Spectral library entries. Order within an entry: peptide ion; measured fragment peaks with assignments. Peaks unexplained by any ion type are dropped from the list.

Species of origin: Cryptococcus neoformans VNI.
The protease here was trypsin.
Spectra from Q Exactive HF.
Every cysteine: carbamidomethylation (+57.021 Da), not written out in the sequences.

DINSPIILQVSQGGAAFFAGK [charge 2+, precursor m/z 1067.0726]
86.097	44	immonium L/I
147.112	22	y1+
201.121	29	a2+
202.081	21	int(NS)
204.134	67	y2+
229.117	39	b2+
275.171	100	y3+
343.160	52	b3+
422.240	87	y4+
430.192	82	b4+
569.307	32	y5+
622.317	18	b6-H2O+
640.333	53	b6+
753.413	28	b7+
Probability: 99%

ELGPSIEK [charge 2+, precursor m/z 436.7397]
70.066	52	immonium P
84.045	8	immonium E-H2O
84.081	9	immonium K-NH3
86.097	46	immonium L/I
102.055	12	a1+
127.087	19	int(GP-CO)
129.102	14	y1-H2O+
130.087	13	y1-NH3+
147.113	44	y1+
155.082	23	int(GP)
215.139	90	a2+
225.124	69	b2-H2O+
243.134	17	b2+
258.145	23	y2-H2O+
276.156	36	y2+
287.166	34	y5++
306.671	13	y6-H2O++
315.677	51	y6++
389.240	16	y3+
458.261	6	y4-H2O+
466.230	12	b5-H2O+
476.272	38	y4+
573.325	28	y5+
612.335	6	y6-H2O+
630.346	100	y6+
Probability: 99%

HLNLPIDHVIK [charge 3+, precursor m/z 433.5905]
70.066	100	immonium P
72.081	18	immonium V
84.081	18	immonium K-NH3
86.097	77	immonium L/I
87.056	4	immonium N
110.071	46	immonium H
129.102	23	y1-H2O+
130.086	14	y1-NH3+
147.113	25	y1+
200.139	8	int(LN-CO)
223.155	11	a2+
228.134	8	int(LN)
237.134	4	int(HV)
248.665	6	y4++
251.150	18	b2+
253.093	4	int(DH)
260.197	7	y2+
288.168	6	b5++
347.182	13	b3-H2O+
352.161	9	int(DHV)
359.265	5	y3+
365.192	23	b3+
411.247	10	y7++
450.280	6	a4+
465.245	5	int(IDHV)
470.753	9	b8++
478.276	54	b4+
496.323	8	y4+
520.287	5	b9++
611.349	18	y5+
724.433	7	y6+
821.487	5	y7+
Probability: 99%

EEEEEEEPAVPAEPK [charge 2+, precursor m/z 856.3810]
70.066	4	immonium P
102.055	8	a1+
129.103	1	y1-H2O+
226.154	2	y2-H2O+
227.103	3	int(EP)
231.097	4	a2+
241.081	12	b2-H2O+
244.165	26	y2+
259.092	26	b2+
298.139	4	int(EPA)
355.197	2	y3-H2O+
370.124	17	b3-H2O+
373.208	2	y3+
388.134	20	b3+
397.206	2	int(EPAV)
444.245	2	y4+
499.166	11	b4-H2O+
517.178	10	b4+
523.288	1	y5-H2O+
541.297	100	y5+
565.297	2	int(PAVPAE)
628.211	5	b5-H2O+
640.361	2	y6+
646.217	7	b5+
711.402	2	y7+
757.250	3	b6-H2O+
775.263	3	b6+
808.455	16	y8+
Probability: 99%

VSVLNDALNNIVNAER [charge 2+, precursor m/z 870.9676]
72.081	95	immonium V
86.097	100	immonium L/I
175.119	36	y1+
187.108	20	b2+
213.160	15	int(VL)
268.165	63	b3-H2O+
286.175	55	b3+
300.193	9	int(SVL)
304.161	21	y2+
327.203	10	int(VLN)
371.264	20	a4+
375.198	29	y3+
399.258	13	b4+
489.241	69	y4+
588.310	52	y5+
Probability: 99%